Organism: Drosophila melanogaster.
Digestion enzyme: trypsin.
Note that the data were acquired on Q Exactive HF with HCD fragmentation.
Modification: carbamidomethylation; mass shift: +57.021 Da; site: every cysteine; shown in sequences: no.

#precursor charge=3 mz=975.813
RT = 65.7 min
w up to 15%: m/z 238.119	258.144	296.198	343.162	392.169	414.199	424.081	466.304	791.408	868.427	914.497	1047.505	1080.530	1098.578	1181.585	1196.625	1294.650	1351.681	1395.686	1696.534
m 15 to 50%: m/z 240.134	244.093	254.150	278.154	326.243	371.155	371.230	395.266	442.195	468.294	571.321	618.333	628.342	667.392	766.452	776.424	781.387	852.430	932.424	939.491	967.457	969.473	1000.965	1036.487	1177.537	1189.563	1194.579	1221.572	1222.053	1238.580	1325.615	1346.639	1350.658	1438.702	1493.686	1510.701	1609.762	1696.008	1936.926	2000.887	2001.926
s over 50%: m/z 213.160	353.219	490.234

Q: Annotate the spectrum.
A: 278.154 [y2], 490.234 [y4], 618.333 [y5], 781.387 [y6], 852.430 [y7], 967.457 [y8], 1080.530 [y9], 1194.579 [y10], 1350.658 [y12], 1510.701 [y13], 1609.762 [y14], 1000.965 [y17^2], 1036.487 [y18^2], 1221.572 [y22^2], 213.160 [b2], 326.243 [b3], 1493.686 [y13-17], 1936.926 [y17-64], 1189.563 [y22-64^2], 395.266 [b4-18], 466.304 [b5-18], 343.162 [internal NLD], 371.155 [internal PSAD], 414.199 [internal NLDA], 442.195 [internal PSADA]

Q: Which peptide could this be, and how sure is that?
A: {"VIISAPSADAPM[+15.9949]FVCGVNLDAYKPDMK": "99%"}

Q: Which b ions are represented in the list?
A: b2 and b3.

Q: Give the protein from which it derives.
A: Glyceraldehyde-3-phosphate dehydrogenase 2 (Gapdh2, P07487), residues 116 to 142.

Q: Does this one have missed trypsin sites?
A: There are none.

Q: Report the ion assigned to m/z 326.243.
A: m/z 326.243 is due to b3, that is, the first 3 residues (VII), charge 1+.